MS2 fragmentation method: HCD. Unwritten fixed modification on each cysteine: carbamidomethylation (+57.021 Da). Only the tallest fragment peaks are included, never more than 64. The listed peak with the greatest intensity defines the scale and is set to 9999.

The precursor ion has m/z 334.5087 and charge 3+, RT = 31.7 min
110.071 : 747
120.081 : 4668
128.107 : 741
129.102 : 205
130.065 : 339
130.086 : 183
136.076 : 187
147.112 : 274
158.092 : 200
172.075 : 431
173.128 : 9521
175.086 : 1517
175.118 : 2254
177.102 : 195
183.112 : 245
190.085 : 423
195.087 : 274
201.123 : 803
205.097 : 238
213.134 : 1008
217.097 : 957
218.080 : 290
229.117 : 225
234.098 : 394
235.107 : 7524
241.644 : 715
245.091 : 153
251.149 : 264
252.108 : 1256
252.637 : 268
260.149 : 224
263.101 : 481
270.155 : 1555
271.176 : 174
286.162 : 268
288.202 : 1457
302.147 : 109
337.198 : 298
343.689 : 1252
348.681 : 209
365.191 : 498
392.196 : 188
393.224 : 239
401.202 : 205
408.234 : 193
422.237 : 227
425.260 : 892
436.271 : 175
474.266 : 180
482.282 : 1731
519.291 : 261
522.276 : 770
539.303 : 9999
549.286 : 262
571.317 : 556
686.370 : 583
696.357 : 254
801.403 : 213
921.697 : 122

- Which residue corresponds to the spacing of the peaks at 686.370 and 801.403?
  The match is aspartate (D): gap 115.033, residue mass 115.027.

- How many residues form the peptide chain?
  9 residues.

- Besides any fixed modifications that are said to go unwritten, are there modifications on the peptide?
  No, none.

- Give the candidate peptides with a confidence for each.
  SLDFGGHLR (99%)

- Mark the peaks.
  110.071 (immonium H); 120.081 (immonium F); 158.092 (y1-NH3); 173.128 (a2); 175.118 (y1); 177.102 (internal-FG-CO); 183.112 (b2-H2O); 195.087 (internal-GH); 201.123 (b2); 205.097 (internal-FG); 213.134 (y3^2+); 229.117 (internal-LD); 235.107 (internal-DF-CO); 241.644 (y4^2+); 251.149 (internal-HL); 252.108 (internal-GGH); 263.101 (internal-DF); 270.155 (y5^2+); 271.176 (y2-NH3); 288.202 (y2); 343.689 (y6^2+); 365.191 (internal-GGHL); 392.196 (y7-H2O^2+); 401.202 (y7^2+); 408.234 (y3-NH3); 425.260 (y3); 482.282 (y4); 522.276 (y5-NH3); 539.303 (y5); 686.370 (y6); 801.403 (y7)

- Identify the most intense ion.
  The peak at m/z 539.303 belongs to y5, i.e. the last 5 residues (GGHLR), charge 1+.

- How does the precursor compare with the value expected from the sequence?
  The m/z should be 334.5103 in theory, so the error is -4.7 ppm.